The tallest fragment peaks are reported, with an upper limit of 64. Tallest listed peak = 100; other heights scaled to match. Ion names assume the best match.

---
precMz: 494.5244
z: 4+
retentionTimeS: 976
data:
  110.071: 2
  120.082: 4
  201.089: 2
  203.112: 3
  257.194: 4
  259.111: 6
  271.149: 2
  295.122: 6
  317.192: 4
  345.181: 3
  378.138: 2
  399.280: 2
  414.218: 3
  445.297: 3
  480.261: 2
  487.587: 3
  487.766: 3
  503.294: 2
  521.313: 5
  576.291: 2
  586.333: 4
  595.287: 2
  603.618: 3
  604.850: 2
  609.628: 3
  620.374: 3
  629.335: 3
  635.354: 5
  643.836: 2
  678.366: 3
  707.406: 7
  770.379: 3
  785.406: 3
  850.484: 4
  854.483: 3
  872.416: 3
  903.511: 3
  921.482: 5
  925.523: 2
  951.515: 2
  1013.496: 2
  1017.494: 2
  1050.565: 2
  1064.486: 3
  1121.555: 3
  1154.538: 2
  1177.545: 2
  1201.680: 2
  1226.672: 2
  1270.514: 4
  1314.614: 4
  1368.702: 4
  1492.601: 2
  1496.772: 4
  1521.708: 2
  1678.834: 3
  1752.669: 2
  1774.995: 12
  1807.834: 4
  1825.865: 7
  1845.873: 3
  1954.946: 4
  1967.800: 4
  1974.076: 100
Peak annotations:
m/z 521.313: y(4)
m/z 620.374: y(5) +V
m/z 707.406: y(6) +S
m/z 854.483: y(7) +F
m/z 925.523: y(8) +A
m/z 1774.995: y(15)
m/z 635.354: y(16)(3+) +E
m/z 201.089: b(2) +AE
m/z 1050.565: b(9)
m/z 678.366: b(12)(2+) +AFS
m/z 503.294: y(4)-H2O
m/z 110.071: immonium H
m/z 120.082: immonium F
Match: AEEHVRVTKAFSVNIFK
Reliability: 90%
Share of listed intensity explained: 17% | Bonds covered: 7 of 16 | Protein match: Lysosome-associated membrane glycoprotein 1 (LAMP1, P11279) | Species: Homo sapiens

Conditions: Sampled organism(s): Homo sapiens. Recorded for this sample: run type: fraction series; strain: IHW09093; material: HLA-homozygous B lymphoblastoid cells; medium: RPMI with 15% fetal bovine serum and sodium pyruvate; extract: HLA-DQ-bound peptides (SPVL3 antibody affinity eluate); fraction: RP-HPLC fraction 22. These peptides were analyzed without prior protease digestion. The mass spectrometer used for acquisition was TripleTOF 5600.